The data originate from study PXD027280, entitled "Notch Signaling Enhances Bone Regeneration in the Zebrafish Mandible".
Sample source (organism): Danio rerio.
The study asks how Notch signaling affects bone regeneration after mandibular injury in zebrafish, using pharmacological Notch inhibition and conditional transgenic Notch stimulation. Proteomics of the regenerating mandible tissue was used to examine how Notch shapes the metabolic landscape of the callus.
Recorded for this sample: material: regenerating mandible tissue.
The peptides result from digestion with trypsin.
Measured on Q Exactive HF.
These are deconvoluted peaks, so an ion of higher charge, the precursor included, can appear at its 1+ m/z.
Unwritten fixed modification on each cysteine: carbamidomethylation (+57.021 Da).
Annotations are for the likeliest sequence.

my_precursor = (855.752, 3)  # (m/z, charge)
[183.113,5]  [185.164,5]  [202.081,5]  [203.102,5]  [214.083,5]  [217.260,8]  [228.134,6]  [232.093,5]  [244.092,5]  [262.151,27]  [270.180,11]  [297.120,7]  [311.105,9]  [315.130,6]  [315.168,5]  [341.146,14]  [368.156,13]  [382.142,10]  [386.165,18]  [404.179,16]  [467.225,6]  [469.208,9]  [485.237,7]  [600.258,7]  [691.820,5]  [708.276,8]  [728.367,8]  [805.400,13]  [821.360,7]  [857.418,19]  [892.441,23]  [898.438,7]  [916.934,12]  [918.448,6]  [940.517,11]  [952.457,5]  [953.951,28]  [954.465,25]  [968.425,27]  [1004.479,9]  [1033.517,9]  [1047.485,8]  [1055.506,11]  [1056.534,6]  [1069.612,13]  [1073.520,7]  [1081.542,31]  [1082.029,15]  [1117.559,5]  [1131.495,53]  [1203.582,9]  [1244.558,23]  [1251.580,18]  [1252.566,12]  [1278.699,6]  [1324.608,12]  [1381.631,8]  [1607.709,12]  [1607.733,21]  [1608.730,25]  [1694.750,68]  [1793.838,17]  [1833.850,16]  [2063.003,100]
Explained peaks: y2 = 262.151; y6 = 708.276; y7 = 821.360; y8 = 968.425; y9 = 1131.495; y10 = 1244.558; y11 = 1381.631; y13 = 1607.733; y14 = 1694.750; y15 = 1793.838; y16²⁺ = 953.951; y18 = 2063.003; y19²⁺ = 1081.542; b3 = 232.093; b5 = 404.179; b3-H2O = 214.083; b4-H2O = 315.130; b5-H2O = 386.165; b6-H2O = 485.237; b11-H2O = 940.517; internal-IN = 228.134; internal-GVL = 270.180; y13+i = 1608.730
Peptide call: SGSTAVGVLVSPEHLYFINCGDSR 0.99
Mods: only the fixed ones
Formula: C111H173N31O37S
Theoretical neutral mass: 2564.2329 Da
Explained intensity: 56%
Bond coverage: 14 of 23
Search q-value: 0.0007
Source protein: Protein phosphatase 1B (ppm1bb, A0A8M2B2A8)
Precursor neutral mass: 2564.234 Da